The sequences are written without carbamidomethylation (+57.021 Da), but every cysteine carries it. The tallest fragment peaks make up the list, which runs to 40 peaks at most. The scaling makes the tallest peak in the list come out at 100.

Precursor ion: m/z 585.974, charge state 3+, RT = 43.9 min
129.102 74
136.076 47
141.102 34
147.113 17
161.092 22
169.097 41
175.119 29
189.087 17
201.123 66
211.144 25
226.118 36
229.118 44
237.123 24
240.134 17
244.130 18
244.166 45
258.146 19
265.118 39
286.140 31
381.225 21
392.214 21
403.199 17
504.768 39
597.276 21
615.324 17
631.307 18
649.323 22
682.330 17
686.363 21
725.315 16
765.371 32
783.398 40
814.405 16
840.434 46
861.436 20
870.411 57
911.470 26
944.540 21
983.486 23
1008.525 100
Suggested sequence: VEGVTYVPAGPAAYHPK
Confidence: confident
Modified residues: none | Molecular formula: C82H122N20O23 | Explained intensity: 70% | Cleavages seen: 12 of 16 | Protein's organism: Myxococcus xanthus | Neutral mass: 1754.900 Da | Order not fixed by the main ion series: V1-E2, V4-Y6, A13-Y14
Fragment assignments:
129.102 74 y1-18
136.076 47 imm(Y)
141.102 34 int(PA-28)
147.113 17 y1
161.092 22 unassigned
169.097 41 int(PA)
175.119 29 unassigned
189.087 17 unassigned
201.123 66 a2
211.144 25 unassigned
226.118 36 int(PAG)
229.118 44 b2
237.123 24 int(TY-28)
240.134 17 int(PAA)
244.130 18 unassigned
244.166 45 y2
258.146 19 a3
265.118 39 int(TY)
286.140 31 b3
381.225 21 y3
392.214 21 y7^2+
403.199 17 int(PAAY)
504.768 39 y10^2+
597.276 21 unassigned
615.324 17 y5
631.307 18 b6-18
649.323 22 b6
682.330 17 unassigned
686.363 21 y6
725.315 16 unassigned
765.371 32 unassigned
783.398 40 unassigned
814.405 16 unassigned
840.434 46 y8
861.436 20 unassigned
870.411 57 unassigned
911.470 26 y9
944.540 21 unassigned
983.486 23 unassigned
1008.525 100 y10

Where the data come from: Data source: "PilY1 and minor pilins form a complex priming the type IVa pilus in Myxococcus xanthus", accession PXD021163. Derived from Myxococcus xanthus DK 1622. The proteins had been digested by trypsin. Note that the instrument was Q Exactive.